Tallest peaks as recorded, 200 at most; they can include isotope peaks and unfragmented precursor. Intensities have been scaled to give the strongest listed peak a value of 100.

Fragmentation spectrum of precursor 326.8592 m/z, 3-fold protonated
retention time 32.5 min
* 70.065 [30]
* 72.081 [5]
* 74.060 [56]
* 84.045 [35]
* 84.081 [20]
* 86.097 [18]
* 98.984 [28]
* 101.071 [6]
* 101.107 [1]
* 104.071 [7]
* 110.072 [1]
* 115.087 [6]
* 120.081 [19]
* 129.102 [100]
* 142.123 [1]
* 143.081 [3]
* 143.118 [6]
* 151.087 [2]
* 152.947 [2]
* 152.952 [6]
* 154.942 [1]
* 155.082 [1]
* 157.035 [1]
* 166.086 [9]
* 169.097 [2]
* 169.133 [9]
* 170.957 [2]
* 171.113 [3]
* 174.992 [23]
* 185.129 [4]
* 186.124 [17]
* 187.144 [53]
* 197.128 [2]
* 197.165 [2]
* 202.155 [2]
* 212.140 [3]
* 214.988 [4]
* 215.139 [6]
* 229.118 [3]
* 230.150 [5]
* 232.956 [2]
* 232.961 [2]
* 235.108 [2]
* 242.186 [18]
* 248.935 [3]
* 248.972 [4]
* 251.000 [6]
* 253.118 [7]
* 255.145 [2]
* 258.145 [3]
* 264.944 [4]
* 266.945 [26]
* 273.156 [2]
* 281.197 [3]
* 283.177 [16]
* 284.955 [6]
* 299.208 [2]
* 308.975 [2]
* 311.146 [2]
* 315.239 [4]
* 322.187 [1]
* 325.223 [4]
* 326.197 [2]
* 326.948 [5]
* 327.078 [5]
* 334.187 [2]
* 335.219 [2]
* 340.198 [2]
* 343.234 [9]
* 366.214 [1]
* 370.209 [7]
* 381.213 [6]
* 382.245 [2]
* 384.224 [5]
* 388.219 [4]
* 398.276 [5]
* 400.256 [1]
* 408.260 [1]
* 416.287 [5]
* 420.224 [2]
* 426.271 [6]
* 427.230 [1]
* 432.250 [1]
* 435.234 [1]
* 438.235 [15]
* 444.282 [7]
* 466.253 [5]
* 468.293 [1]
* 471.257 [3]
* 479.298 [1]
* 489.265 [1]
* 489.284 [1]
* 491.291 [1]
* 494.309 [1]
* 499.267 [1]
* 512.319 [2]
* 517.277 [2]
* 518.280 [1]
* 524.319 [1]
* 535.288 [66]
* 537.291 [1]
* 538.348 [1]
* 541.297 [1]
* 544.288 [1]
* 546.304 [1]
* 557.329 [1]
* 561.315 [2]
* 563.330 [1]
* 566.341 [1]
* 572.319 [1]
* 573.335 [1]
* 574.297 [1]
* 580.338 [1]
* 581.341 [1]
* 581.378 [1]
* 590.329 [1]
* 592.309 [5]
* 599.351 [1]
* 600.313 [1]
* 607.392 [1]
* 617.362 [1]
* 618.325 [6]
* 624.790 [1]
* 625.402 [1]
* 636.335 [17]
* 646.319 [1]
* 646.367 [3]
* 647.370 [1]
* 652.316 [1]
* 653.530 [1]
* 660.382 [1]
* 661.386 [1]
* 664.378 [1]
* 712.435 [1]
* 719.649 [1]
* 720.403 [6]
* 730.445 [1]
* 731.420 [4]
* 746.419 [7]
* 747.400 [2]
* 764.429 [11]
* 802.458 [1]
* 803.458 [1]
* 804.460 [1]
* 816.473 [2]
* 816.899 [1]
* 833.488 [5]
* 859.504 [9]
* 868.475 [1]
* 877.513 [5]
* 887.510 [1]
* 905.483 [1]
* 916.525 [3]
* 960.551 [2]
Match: TLKTPGKSF
Reliability: almost certain
Other possibilities: none
Molecular formula: C45H75N11O13
Calculated mass: 977.5546 Da
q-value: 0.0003
Protein: Tyrosine-protein phosphatase non-receptor type 22 (PTPN22, Q9Y2R2)
Location: 738-746
Precursor neutral mass: 977.556 Da
Residues whose order the peaks leave open: none
Fragment ions:
ion	m/z
y5	535.288
a1	74.060
a2	187.144
imm P	70.065
imm K-NH3	84.081
imm F	120.081
internal LK	242.186
imm L/I	86.097
y6	636.335
internal GK	186.124
internal PGK	283.177
y4	438.235
y7	764.429
b3	343.234
y8-H2O	859.504
y1	166.086
y2	253.118
y7-H2O	746.419
b4	444.282
internal PGKS	370.209
b4-H2O	426.271
b2	215.139
y6-H2O	618.325
y3	381.213
a4	416.287
internal KTPG	384.224
internal KT	230.150
y8	877.513
a3	315.239
b3-H2O	325.223
internal KT-H2O	212.140
b2-H2O	197.128
internal KT-CO	202.155
y5-H2O	517.277
internal GKS	273.156
y7-NH3	747.400
y2-H2O	235.108
internal GKS-H2O	255.145
y4-H2O	420.224
internal PG	155.082
imm K	101.107
y5-H2O M+1	518.280

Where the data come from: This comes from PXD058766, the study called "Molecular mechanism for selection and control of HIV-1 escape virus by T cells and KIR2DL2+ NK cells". Species in the dataset: Homo sapiens and Human immunodeficiency virus 1. Recorded for this sample: strain: CD4.221-C*12:02; material: B lymphoblastoid cells; treatment: HIV-1 NL4-3 PolV472A infection; genotype: virus Pol V472A mutant; time: 3 days post infection; extract: HLA class I peptides (W6/32 immunoprecipitation); fraction: even fraction pool. No protease digestion was performed before the peptides were measured. MS/MS acquired on Q Exactive HF.